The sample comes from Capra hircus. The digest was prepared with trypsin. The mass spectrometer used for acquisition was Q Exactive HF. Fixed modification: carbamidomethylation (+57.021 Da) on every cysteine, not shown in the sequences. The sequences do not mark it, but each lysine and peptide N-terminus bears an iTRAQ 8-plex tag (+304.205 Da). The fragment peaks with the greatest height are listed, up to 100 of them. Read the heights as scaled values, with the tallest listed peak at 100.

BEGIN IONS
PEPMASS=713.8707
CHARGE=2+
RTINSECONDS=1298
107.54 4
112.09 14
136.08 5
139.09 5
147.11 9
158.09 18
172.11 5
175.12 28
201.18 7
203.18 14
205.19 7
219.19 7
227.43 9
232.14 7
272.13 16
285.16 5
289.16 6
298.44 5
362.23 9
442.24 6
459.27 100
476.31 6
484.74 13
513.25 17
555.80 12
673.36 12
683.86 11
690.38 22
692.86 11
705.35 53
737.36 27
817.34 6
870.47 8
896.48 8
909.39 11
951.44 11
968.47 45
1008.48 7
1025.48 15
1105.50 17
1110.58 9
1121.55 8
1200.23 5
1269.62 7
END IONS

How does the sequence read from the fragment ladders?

From precursor m/z 713.8707 and charge 2+, the neutral mass comes to 1425.727 Da.

Beginning at water plus a proton (19.018), read the y ions from the C-terminus:
y1 175.12: +156.10 = R
y2 232.14: +57.02 = G
y3 289.16: +57.02 = G
y5 459.27: +170.11 = a gap that fits A + V, or G + L/I (order open)
y7 737.36: +278.09 = a gap that fits D + Y, or F + M, or M + M(+15.99) (order open)
y9 909.39: +172.03 = a gap that fits D + G (order open)
Gap from the last y ion to MH+: 517.34 = a gap that fits G + R, after taking off the terminal +304.21 (order open)

Here is the b series, read from the N-terminus and starting from a proton (1.007):
b1 362.23: +361.22 = G with the terminal +304.21
b 690.38: +328.15 = a gap, left open
b 968.47: +278.09 = a gap that fits D + Y, or F + M, or M + M(+15.99) (order open)
b 1025.48: +57.01 = G

From b 362.23, y 909.39 and the neutral mass: 156.12 = R
From b 1025.48, y 289.16 and the neutral mass: 113.10 = L/I

Combined: GR(172.03 Da)(278.09 Da)GLGGR. These steps give only the mass of each gap. L = Leu or Ile.

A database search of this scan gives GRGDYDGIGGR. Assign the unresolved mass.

172.03 = GD (calculated 172.048)
278.09 = YD (calculated 278.090)
Peptide mass: 1425.727 Da (calculated).

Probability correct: 0.99
Fragment matches: {"112.09": "imm R-NH3", "136.08": "imm Y", "158.09": "y1-NH3", "175.12": "y1", "232.14": "y2", "272.13": "y3-NH3", "285.16": "int GIGG", "289.16": "y3", "362.23": "b1", "442.24": "y5-NH3", "459.27": "y5", "484.74": "b6(2+)", "513.25": "b7(2+)", "673.36": "b4-NH3", "690.38": "b4", "705.35": "precursor-NH3(2+)", "737.36": "y7", "909.39": "y9", "951.44": "b6-NH3", "968.47": "b6", "1008.48": "b7-NH3", "1025.48": "b7", "1121.55": "b8-NH3"}